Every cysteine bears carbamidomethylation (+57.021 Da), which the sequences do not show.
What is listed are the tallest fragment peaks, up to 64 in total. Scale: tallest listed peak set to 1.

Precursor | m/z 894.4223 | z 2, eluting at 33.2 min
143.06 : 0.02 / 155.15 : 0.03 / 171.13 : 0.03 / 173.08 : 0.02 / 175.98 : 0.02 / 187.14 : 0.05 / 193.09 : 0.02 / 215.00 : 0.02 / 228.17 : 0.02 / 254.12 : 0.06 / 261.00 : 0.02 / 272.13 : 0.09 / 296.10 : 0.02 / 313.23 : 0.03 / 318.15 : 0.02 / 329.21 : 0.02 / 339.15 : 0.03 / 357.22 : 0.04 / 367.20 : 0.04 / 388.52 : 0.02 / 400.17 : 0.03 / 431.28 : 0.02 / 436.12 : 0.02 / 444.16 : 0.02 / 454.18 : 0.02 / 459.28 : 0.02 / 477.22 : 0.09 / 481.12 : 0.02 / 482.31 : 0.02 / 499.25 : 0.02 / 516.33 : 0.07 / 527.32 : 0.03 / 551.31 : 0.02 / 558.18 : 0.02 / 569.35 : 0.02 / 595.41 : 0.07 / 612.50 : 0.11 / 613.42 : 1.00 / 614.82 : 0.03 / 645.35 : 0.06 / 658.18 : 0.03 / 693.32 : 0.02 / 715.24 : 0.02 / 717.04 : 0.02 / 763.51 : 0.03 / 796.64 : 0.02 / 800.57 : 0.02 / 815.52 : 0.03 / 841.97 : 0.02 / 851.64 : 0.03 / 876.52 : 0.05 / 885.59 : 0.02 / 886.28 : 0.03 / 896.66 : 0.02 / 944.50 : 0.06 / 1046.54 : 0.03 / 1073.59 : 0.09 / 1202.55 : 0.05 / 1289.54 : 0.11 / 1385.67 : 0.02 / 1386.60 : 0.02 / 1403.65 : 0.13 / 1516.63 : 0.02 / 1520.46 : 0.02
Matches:
* VATLNSEEESDPPTYK(+8.01): almost certain
Mods: a heavy SILAC label on K16
Formula: C70[13C]6H118N16[15N]2O31
Monoisotopic mass: 1786.8352 Da
Mass error: -2.9 ppm
Bond coverage: 12 of 15
Protein's organism: Homo sapiens
Measured neutral mass: 1786.830 Da
Residues the ladder does not order: V1-A2, S10-D11, P13-T14
Fragment assignments: 143.06 is a2; 155.15 is y1; 171.13 is b2; 254.12 is b3-H2O; 272.13 is b3; 318.15 is y2; 357.22 is a4; 367.20 is b4-H2O; 482.31 is b5-NH3; 516.33 is y4; 569.35 is b6-NH3; 595.41 is y5-H2O; 613.42 is y5; 645.35 is y11^2; 815.52 is y7; 885.59 is precursor-H2O^2; 944.50 is y8; 1073.59 is y9; 1202.55 is y10; 1289.54 is y11; 1385.67 is y12-H2O; 1386.60 is y12-NH3; 1403.65 is y12; 1516.63 is y13

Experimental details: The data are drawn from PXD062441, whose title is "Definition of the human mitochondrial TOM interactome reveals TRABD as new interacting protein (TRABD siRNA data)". Sample organism: Homo sapiens. Sample details: strain: HEK293 Flp-In T-REx; material: whole cell lysate; medium: SILAC DMEM high glucose with 10% dialyzed FBS; time: 72 h after siRNA transfection; silac mix: TRABD siRNA versus non-targeting siRNA. Protease used: trypsin. Instrument = Orbitrap Ascend; fragmentation = HCD. Fragment m/z values are accurate only to about 0.5.